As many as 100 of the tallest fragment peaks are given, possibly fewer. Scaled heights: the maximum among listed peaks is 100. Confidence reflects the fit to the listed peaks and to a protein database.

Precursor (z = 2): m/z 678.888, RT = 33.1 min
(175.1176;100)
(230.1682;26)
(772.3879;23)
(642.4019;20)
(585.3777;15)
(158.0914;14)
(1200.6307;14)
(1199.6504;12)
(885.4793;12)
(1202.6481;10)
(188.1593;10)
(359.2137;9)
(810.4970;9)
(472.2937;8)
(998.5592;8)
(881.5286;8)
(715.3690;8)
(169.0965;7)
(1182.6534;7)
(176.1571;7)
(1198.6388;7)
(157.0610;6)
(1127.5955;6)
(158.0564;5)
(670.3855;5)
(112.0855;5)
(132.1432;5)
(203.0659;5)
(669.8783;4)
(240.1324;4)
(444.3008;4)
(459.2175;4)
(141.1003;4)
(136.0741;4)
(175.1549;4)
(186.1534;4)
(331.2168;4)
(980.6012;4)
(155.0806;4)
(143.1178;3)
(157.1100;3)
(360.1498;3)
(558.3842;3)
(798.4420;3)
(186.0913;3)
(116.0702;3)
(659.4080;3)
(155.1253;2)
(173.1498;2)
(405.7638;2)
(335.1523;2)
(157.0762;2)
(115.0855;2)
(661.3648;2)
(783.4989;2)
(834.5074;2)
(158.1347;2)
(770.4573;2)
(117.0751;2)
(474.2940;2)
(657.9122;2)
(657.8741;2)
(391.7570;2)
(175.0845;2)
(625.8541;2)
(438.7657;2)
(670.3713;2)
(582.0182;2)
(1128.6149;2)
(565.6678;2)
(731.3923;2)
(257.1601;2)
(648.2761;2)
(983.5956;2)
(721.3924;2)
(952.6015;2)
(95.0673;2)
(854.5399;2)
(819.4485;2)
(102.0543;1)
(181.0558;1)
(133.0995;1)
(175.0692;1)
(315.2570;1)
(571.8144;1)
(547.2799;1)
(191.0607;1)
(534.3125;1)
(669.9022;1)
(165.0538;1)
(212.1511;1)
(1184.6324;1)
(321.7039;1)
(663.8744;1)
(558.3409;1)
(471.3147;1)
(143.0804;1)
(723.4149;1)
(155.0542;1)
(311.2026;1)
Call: (tmt)-ELLGPAAVSDR
ID confidence: very strong
Molecular formula: C56[13C]4H102N15[15N]O19
Calculated monoisotopic mass: 1355.7612 Da
Intensity explained: 64%
Residues whose order the peaks leave open: P5-A6, S9-D10
Fragment annotation: immonium E 102.0543; immonium R-NH3 112.0855; internal AA-CO 115.0855; internal PA-CO 141.1003; internal AA 143.0804; internal GP 155.0806; y(1)-NH3+ 158.0914; internal PA 169.0965; internal SD-CO 175.0692; y(1)+ 175.1176; internal SD 203.0659; whole tag 230.1682; internal PAA 240.1324; a(1)+ 331.2168; b(1)+ 359.2137; y(3)-NH3+ 360.1498; a(2)+ 444.3008; y(4)-NH3+ 459.2175; b(2)+ 472.2937; y(5)+ 547.2799; b(3)+ 585.3777; b(4)+ 642.4019; prec-H2O++ 669.8783; prec-NH3++ 670.3713; prec-H2O++ 13C 670.3855; y(7)+ 715.3690; y(8)+ 772.3879; b(6)+ 810.4970; b(7)+ 881.5286; y(9)+ 885.4793; a(8)+ 952.6015; b(8)+ 980.6012; y(10)+ 998.5592; b(10)+ 1182.6534

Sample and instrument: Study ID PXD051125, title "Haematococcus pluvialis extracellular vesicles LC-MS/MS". Sample conditions: organism: Haematococcus pluvialis; material: extracellular vesicles from culture medium; treatment: high light (350 µmol/m2/s) and sodium acetate (45 mM) stress; extract: exosome protein extraction kit, tryptic peptides; method: TMT labelling, HPLC fractionation, LC-MS/MS. The peptides result from digestion with trypsin.